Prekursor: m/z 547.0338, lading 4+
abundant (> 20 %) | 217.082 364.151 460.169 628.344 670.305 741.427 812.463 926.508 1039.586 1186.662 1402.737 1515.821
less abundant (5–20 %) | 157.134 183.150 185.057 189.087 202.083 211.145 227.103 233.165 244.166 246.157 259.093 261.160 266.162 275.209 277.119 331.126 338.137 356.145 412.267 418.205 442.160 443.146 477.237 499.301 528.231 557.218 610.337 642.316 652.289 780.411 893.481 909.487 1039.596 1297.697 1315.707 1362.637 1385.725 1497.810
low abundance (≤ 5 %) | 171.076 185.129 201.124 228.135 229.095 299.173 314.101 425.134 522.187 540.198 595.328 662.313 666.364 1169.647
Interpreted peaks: y_2 +KK at 275.209, y_3 +H at 412.267, y_4 +S at 499.301, y_5 +E at 628.344, y_6 +I at 741.427, y_7 +A at 812.463, y_8 +N at 926.508, y_9 +I at 1039.586, y_10 +F at 1186.662, y_11 +E at 1315.707, y_12 +S at 1402.737, y_13 +L at 1515.821, b_2 +SN at 202.083, b_3 +E at 331.126, b_4 +E at 460.169, b_5 +P at 557.218, b_6 +L at 670.305, y_5-H2O at 610.337, y_8-NH3 at 909.487, y_11-H2O at 1297.697, y_13-H2O at 1497.810, b_2-NH3 at 185.057, b_3-NH3 at 314.101, b_4-H2O at 442.160, b_4-NH3 at 443.146, b_5-NH3 at 540.198, b_6-H2O at 652.289, a_6 at 642.316, internal-AI-CO at 157.134, internal-PL-CO at 183.150, internal-AI at 185.129, internal-SE-CO at 189.087, internal-LS at 201.124, internal-PL at 211.145, internal-SE at 217.082, internal-EP at 227.103, internal-IN at 228.135, internal-FI-CO at 233.165, internal-EE at 259.093, internal-FI at 261.160, internal-HK at 266.162, internal-EF at 277.119, internal-INA at 299.173, internal-EEP-H2O at 338.137, internal-EEP at 356.145, internal-SEF at 364.151, internal-LSEF at 477.237
Likeliest peptide: SNEEPLLSEFINAIESHKK (confidence 0.99)
Mods: none
Molecular formula: C96H153N25O33
Calculated monoisotopic mass: 2184.1063 Da
Matched intensity: 87%
Bonds covered: 16 of 18
Protein: Cytosine-specific methyltransferase (HWQ14_02120, A0A7H8UAQ8)
Species: Enterobacter cloacae
Stretches of unproven order: S1-N2

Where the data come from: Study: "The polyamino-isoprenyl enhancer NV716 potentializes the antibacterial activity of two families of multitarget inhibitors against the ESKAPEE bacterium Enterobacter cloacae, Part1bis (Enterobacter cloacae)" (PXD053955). Sample source (organism): Enterobacter cloacae. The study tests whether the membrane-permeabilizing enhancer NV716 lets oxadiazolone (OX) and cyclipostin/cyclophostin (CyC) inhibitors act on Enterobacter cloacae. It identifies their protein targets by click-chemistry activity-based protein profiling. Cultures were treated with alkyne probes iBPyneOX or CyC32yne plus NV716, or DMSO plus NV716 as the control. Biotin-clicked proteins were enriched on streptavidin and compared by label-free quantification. Experimental condition: strain: ATCC 23355; material: cell lysate; extract: streptavidin enrichment of click-labelled proteins. Peptides were produced with trypsin as the protease. Instrument = Q Exactive Plus. Fragments with a clear isotope pattern were recalculated as singly charged ions.